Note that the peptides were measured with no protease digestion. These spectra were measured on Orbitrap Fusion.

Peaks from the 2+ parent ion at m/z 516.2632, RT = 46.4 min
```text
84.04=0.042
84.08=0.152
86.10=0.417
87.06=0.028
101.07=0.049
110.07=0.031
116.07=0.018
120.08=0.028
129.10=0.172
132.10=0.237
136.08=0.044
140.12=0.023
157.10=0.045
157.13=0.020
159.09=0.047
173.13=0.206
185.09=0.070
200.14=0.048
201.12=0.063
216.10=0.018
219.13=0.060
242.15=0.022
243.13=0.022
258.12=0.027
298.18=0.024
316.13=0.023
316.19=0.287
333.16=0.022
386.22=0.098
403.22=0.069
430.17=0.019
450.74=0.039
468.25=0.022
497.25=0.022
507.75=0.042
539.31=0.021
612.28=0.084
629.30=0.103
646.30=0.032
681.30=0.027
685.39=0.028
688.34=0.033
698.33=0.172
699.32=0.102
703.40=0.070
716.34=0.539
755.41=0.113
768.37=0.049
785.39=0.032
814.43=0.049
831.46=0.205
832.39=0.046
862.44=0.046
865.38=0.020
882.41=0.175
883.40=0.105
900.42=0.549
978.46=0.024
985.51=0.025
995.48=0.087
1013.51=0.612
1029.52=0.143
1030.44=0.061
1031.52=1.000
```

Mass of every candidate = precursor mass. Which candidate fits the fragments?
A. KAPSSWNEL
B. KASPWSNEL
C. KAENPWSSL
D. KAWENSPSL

Choice D (KAWENSPSL). Matched b and y ion counts: 4 for A, 4 for B, 5 for C and 11 for D.

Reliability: near certain, 99%
Explained peaks:
1031.52  prec+
900.42  b(8)+
716.34  b(6)+
86.10  Imm-L/I
316.19  y(3)+
132.10  y(1)+
882.41  b(8)-H2O+
698.33  b(6)-H2O+
84.08  Imm-K-NH3
629.30  b(5)+
699.32  b(6)-NH3+
386.22  b(3)+
612.28  b(5)-NH3+
185.09  internal SP
403.22  y(4)+
201.12  y(2)-H2O+
219.13  y(2)+
200.14  b(2)+
159.09  Imm-W
832.39  y(7)+
157.10  internal SP-CO
507.75  prec-NH3++
84.04  Imm-E-H2O
688.34  a(6)+
646.30  y(6)+
87.06  Imm-N
258.12  internal AW
298.18  y(3)-H2O+
316.13  internal WE
497.25  b(4)-H2O+
430.17  internal WEN